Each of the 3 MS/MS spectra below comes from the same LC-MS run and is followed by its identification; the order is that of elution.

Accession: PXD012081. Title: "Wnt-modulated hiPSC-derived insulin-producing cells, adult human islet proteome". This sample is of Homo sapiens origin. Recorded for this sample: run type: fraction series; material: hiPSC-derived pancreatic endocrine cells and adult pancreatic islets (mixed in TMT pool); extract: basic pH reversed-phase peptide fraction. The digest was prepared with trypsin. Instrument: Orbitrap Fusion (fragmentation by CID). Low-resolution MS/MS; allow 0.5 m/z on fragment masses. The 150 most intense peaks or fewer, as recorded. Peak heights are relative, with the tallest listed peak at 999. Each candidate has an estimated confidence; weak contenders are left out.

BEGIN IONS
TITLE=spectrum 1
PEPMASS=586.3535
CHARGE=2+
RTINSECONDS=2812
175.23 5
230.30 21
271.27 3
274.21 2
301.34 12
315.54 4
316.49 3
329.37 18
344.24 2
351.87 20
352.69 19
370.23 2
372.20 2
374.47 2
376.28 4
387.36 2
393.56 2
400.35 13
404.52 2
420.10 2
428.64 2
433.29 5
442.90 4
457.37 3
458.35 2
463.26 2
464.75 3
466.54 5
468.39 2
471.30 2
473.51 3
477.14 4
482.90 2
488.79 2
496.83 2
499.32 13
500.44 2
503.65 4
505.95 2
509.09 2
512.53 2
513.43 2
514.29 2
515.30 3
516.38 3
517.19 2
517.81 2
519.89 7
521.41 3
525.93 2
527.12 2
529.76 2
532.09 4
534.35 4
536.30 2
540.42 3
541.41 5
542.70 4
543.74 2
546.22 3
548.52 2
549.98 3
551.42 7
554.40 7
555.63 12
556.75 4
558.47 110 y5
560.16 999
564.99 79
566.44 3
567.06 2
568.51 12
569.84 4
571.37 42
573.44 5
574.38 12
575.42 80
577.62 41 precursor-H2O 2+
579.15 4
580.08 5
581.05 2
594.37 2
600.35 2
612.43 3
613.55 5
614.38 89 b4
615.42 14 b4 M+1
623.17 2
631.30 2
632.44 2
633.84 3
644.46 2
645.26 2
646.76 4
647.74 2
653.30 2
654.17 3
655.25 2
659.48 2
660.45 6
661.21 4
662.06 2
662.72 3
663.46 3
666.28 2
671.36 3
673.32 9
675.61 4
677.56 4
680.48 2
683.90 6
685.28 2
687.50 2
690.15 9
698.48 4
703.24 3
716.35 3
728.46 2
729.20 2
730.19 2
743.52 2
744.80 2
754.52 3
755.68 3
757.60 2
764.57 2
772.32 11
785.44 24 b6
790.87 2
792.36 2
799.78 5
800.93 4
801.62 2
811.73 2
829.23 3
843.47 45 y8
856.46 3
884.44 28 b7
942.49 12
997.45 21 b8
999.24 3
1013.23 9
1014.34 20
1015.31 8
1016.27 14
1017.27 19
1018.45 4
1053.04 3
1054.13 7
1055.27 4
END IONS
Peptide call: (tmt)-VAVDGNVIR
Chance of being right: 99%
Molecular formula: C48[13C]4H91N14[15N]O15; Monoisotopic mass: 1170.6924 Da; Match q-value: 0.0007; Species: Homo sapiens; Measured neutral mass: 1170.692 Da; Residues whose order the peaks leave open: A2-D4, G5-N6

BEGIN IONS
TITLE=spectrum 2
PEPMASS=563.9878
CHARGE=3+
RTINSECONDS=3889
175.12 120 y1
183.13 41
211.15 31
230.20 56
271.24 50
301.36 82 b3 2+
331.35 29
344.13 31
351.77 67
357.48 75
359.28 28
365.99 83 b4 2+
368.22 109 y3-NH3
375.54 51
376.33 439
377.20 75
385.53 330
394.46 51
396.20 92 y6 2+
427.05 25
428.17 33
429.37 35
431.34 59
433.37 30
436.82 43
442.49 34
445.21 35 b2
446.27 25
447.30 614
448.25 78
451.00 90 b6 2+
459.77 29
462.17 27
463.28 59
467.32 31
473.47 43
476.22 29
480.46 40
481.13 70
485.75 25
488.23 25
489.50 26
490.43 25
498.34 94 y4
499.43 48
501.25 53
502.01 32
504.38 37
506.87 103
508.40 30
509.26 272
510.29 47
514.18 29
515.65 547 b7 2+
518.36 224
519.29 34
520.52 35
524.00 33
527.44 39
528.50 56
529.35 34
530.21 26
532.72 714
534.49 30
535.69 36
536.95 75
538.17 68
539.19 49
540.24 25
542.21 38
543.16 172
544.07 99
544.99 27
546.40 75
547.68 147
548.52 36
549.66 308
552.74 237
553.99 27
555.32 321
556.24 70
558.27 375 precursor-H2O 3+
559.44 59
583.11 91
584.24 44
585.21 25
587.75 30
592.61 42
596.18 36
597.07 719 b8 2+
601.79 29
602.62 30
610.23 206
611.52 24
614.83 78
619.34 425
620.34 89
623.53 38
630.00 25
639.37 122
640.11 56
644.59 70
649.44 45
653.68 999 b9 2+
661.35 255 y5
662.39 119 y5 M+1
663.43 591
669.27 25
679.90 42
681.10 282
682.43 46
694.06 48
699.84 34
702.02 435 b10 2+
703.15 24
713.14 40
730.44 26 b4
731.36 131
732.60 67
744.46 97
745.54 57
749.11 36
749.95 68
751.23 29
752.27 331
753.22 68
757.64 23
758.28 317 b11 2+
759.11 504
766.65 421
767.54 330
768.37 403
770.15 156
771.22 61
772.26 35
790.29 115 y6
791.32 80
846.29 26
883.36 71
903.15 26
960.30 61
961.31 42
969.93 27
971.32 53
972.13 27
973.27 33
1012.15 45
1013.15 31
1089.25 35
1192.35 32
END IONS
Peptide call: (tmt)-TNREGLEYIPLR
Chance of being right: 99%
Molecular formula: C72[13C]4H125N20[15N]O22; Monoisotopic mass: 1688.9413 Da; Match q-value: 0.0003; Species: Homo sapiens; Measured neutral mass: 1688.942 Da; Residues whose order the peaks leave open: T1-N2, G5-L6

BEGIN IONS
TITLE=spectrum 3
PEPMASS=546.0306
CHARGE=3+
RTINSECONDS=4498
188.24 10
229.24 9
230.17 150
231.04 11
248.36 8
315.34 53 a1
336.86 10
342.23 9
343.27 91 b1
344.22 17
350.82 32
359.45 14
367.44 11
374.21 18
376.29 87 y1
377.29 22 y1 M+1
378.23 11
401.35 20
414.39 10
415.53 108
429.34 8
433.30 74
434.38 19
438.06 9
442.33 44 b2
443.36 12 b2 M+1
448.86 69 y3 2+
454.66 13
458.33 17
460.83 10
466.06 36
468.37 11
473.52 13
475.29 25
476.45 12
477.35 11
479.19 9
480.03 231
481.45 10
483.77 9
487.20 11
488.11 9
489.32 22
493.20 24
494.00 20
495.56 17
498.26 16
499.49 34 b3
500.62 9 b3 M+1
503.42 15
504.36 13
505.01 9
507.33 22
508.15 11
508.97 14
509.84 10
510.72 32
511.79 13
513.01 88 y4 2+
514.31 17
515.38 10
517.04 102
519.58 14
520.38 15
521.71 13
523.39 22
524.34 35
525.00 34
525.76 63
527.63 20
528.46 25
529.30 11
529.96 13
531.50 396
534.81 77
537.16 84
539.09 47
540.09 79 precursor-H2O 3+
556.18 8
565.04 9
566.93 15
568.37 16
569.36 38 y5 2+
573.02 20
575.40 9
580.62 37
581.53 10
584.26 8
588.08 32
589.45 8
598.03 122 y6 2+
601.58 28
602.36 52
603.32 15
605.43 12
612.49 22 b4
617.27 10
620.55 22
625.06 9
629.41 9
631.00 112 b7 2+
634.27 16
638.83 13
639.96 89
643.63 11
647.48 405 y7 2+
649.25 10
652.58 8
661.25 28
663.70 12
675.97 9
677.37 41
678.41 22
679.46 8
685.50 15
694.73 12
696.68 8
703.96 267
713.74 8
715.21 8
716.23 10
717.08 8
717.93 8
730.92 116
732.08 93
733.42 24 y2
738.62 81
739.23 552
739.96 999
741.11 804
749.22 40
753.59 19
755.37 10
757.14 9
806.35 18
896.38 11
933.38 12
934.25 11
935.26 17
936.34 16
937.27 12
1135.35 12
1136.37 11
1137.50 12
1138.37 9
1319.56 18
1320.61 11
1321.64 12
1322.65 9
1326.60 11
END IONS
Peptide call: (tmt)-IVGLQYK(tmt)K(tmt)
Chance of being right: 90%
Molecular formula: C69[13C]12H137N14[15N]3O17; Monoisotopic mass: 1635.0692 Da; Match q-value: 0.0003; Measured neutral mass: 1635.070 Da; Residues whose order the peaks leave open: none